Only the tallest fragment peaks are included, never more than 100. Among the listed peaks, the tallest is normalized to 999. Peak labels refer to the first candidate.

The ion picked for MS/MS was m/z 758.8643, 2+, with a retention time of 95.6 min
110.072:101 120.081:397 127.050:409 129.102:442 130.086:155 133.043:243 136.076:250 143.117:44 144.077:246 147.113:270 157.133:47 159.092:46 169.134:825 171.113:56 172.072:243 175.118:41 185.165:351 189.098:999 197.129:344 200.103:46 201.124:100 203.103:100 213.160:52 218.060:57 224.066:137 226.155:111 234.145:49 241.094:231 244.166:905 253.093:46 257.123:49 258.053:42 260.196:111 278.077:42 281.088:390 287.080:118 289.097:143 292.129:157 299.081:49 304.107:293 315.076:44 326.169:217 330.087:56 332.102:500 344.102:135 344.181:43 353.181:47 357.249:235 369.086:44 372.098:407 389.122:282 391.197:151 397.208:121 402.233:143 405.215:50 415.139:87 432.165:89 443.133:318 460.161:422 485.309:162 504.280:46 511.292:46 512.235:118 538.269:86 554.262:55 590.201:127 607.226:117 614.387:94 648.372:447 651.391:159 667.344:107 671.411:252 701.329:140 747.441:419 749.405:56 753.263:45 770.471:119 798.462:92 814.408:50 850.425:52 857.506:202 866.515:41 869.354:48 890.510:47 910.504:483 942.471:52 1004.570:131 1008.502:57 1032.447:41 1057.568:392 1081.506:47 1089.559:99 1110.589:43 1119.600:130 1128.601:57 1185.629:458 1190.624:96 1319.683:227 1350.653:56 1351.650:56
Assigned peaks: y1 +K at 147.113 | y2 +P at 244.166 | y3 +L at 357.249 | y4 +Q at 485.309 | y5 +Y at 648.372 | y6 +V at 747.441 | y7 +Y at 910.504 | y8 +F at 1057.568 | y9 +A at 1128.601 | y10 +G at 1185.629 | b1 +[Carbamidomethyl]-N at 172.072 | b2 +C[Carbamidomethyl] at 332.102 | b3 +G at 389.122 | b4 +A at 460.161 | b5 +F at 607.226 | b7 +YV at 869.354 | y1-H2O at 129.102 | y1-NH3 at 130.086 | y2-H2O at 226.155 | b2-NH3 at 315.076 | b3-NH3 at 372.098 | b4-NH3 at 443.133 | b5-NH3 at 590.201 | b6-NH3 at 753.263 | a1 at 144.077 | a2 at 304.107 | a4 at 432.165 | int. C[Carbamidomethyl]G at 218.060 | int. C[Carbamidomethyl]GA at 289.097 | int. YQ at 292.129 | int. VYQ at 391.197 | int. YQL at 405.215 | int. VYQL at 504.280 | int. YVYQ at 554.262 | F immonium at 120.081 | C(cam) immonium at 133.043 | Y immonium at 136.076
First choice: [Carbamidomethyl]-NC[Carbamidomethyl]GAFYVYQLPK - 60%
Precursor neutral mass: 1515.714 Da

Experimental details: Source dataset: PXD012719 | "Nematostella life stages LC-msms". Derived from Nematostella vectensis. Digestion: trypsin. Instrument: Q Exactive; fragmentation: HCD.